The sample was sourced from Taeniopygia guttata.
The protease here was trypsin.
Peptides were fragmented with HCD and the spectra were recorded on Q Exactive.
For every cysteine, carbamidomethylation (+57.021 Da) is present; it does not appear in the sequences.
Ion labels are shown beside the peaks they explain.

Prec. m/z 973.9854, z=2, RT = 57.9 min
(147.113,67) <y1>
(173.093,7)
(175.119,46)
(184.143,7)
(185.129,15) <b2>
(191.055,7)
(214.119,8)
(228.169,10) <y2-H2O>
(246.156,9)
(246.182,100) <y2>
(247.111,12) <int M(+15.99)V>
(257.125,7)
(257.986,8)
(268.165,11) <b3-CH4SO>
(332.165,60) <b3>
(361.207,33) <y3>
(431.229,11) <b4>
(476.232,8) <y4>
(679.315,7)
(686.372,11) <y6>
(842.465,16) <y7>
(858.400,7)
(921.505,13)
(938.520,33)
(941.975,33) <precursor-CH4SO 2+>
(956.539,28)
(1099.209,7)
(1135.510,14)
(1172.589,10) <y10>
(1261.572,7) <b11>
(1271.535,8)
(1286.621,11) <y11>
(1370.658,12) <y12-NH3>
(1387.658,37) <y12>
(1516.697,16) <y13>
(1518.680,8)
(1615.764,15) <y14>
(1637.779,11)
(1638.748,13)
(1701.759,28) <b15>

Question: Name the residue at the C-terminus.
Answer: The residue is lysine (K).

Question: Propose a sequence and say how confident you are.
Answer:
- LAM(+15.99)VETNSQDRPLDDVK, 90%

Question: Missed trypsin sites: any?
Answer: The peptide contains none.

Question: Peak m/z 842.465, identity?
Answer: That's y7 at m/z 842.465, in other words the last 7 residues (RPLDDVK), charge 1+.

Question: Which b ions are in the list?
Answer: b2, b3, b4, b11 and b15.

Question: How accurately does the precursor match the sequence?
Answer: The theoretical m/z is 973.9780, which gives an error of +7.6 ppm.